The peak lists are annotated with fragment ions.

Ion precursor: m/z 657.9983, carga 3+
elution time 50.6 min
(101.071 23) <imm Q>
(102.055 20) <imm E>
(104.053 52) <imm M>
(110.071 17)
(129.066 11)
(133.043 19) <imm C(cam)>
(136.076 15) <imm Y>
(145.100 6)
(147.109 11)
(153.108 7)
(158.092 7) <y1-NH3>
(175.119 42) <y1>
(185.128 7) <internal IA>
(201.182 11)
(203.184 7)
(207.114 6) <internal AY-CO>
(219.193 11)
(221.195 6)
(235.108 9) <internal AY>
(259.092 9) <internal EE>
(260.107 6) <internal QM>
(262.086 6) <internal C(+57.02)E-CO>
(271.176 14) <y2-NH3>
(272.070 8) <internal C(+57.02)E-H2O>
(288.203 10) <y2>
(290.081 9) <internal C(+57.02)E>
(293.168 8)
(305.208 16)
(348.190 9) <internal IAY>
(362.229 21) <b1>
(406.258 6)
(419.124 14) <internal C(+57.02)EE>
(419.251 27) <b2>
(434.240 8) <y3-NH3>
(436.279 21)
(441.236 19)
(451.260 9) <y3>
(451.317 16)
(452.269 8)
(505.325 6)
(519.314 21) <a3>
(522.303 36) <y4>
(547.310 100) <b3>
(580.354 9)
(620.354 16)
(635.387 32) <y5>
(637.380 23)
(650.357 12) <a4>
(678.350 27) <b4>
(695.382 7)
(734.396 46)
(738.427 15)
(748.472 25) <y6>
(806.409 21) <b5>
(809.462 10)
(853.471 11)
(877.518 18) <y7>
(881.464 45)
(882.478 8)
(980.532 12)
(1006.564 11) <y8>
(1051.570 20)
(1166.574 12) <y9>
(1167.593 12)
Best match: (+304.21)-GGQMQC(+57.02)EELIAYLR
ID confidence: almost certain, 99%
Precursor mass error: -6.6 ppm | Explained intensity: 61% | Backbone bonds with an ion: 13 of 13
Another precursor seems to contribute: (+304.21)-TVDNFVALATGEK(+304.21) (3+), giving y1 451.317, b2 505.325, y2 580.354, b3 620.354, y3 637.380, b4 734.396, y4 738.427, y5 809.462, b5 881.464, b6 980.532, b7 1051.570

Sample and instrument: The material is from Capra hircus. Cleaved with trypsin. Acquisition was done on Q Exactive HF.